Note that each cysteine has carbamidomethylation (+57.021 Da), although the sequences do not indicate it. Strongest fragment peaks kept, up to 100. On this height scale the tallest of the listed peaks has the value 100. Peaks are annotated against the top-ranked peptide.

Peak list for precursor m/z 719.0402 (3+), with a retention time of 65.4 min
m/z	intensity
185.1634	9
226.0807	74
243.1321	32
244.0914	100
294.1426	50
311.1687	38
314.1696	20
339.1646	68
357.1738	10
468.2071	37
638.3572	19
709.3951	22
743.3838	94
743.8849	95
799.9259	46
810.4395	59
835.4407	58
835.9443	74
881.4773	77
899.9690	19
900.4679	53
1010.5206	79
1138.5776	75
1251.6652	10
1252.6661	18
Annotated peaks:
638.3572  y5
709.3951  y6
810.4395  y7
881.4773  y8
1010.5206  y9
1138.5776  y10
1251.6652  y11
743.3838  y13 2+
799.9259  y14 2+
835.4407  y15 2+
899.9690  y16 2+
244.0914  b2
357.1738  b3
311.1687  y5-NH3 2+
226.0807  b2-H2O
339.1646  b3-H2O
468.2071  b4-H2O
243.1321  int LE
314.1696  int LEA
743.8849  y13 2+ iso1
835.9443  y15 2+ iso1
Potential peptides:
* ENLEAISFLQEATATAYRK (very strong, 99%)
Chemical formula: C95H151N25O32
Calculated mass: 2154.0957 Da
Precursor error: +1.4 ppm
Bonds covered: 12 of 18
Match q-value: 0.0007
Measured neutral mass: 2154.099 Da

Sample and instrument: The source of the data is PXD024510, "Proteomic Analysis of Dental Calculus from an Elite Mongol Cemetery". Sample details: organism: Homo sapiens; material: dental calculus (archaeological); extract: SP3 protein extraction, trypsin digest. Protease for the digest: trypsin. The measurements were made on Q Exactive.